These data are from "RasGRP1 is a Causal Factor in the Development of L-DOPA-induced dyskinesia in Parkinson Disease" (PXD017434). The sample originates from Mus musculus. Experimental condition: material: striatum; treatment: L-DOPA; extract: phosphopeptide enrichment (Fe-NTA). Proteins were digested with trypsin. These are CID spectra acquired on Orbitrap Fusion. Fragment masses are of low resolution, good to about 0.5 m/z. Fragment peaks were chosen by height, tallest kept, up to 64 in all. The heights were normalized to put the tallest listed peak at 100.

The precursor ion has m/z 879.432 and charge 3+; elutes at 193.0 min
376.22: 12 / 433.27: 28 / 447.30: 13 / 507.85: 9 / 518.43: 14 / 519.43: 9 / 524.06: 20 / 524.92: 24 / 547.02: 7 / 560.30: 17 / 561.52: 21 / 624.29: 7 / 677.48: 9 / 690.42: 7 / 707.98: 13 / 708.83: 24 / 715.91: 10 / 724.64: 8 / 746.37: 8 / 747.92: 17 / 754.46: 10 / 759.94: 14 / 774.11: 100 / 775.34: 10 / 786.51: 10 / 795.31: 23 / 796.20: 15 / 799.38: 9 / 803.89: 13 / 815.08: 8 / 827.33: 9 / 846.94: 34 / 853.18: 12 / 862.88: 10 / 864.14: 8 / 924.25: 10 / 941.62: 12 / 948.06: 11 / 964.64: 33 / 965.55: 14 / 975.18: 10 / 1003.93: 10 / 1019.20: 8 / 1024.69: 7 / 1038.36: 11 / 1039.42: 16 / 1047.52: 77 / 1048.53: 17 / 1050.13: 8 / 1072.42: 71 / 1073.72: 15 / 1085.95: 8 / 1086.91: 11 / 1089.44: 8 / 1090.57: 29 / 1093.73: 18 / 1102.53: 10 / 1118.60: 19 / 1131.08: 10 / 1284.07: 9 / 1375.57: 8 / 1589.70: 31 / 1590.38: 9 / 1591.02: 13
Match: [TMT6plex]-LDT[Phospho]FC[Carbamidomethyl]GSPPYAAPELFQGK[TMT6plex] (confidence 65%) / [TMT6plex]-LDTFC[Carbamidomethyl]GS[Phospho]PPYAAPELFQGK[TMT6plex] (confidence 35%)
Neutral mass: 2635.274 Da
Peak identities under the best match: 376.22 y1, 433.27 y2, 561.52 y3, 690.42 y4-H2O, 724.64 b10++, 746.37 b12-H3PO4++, 759.94 b11++, 774.11 y12++, 786.51 b4 or b12-H2O++, 795.31 b12++ or b13-H3PO4++, 846.94 parent-H3PO4+++, 964.64 b15++, 1038.36 b16++, 1047.52 y7, 1048.53 y7 M+1, 1072.42 b7-H2O, 1089.44 b8-H3PO4, 1093.73 b17-H2O++, 1102.53 b17++, 1118.60 y8, 1131.08 b18++, 1589.70 b12